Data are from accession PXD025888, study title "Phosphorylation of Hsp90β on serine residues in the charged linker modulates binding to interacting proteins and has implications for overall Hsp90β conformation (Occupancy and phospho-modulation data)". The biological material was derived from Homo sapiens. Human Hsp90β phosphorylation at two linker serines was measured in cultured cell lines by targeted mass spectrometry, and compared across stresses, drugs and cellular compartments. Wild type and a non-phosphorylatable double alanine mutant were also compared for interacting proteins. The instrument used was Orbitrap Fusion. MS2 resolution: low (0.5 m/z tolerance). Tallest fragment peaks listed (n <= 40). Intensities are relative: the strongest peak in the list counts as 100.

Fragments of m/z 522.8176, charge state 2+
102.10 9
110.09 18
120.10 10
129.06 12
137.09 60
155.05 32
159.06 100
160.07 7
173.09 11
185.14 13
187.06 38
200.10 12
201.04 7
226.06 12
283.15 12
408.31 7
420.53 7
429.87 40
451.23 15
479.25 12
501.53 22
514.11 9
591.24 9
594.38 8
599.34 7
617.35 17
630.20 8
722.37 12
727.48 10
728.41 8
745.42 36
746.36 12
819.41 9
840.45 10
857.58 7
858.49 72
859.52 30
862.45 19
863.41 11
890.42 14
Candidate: SVLQR(+10)PAGAK(+8) (confident)
Mods: a heavy SILAC label on R5 and a heavy SILAC label on K10; Chemical formula: C32[13C]12H79N9[15N]6O13; Calculated mass: 1043.6206 Da; Share of listed intensity explained: 74%; Cleavages seen: 8 of 9; Source protein: Segment polarity protein dishevelled homolog DVL-2 (DVL2, O14641); Position in protein: 45-54; Taxon: Homo sapiens; Precursor neutral mass: 1043.621 Da; Residues the ladder does not order: P6-A7
Annotated peaks: 155.05 (y1), 283.15 (y3), 451.23 (y5), 617.35 (y6), 745.42 (y7), 858.49 (y8), 429.87 (y8^2), 479.25 (y9^2), 187.06 (b2), 594.38 (b5), 819.41 (b8), 890.42 (b9), 137.09 (y1-H2O), 599.34 (y6-H2O), 840.45 (y8-H2O), 159.06 (a2), 862.45 (a9), 226.06 (y2 or y5^2), 514.11 (prec-H2O^2), 746.36 (y7 iso1), 859.52 (y8 iso1)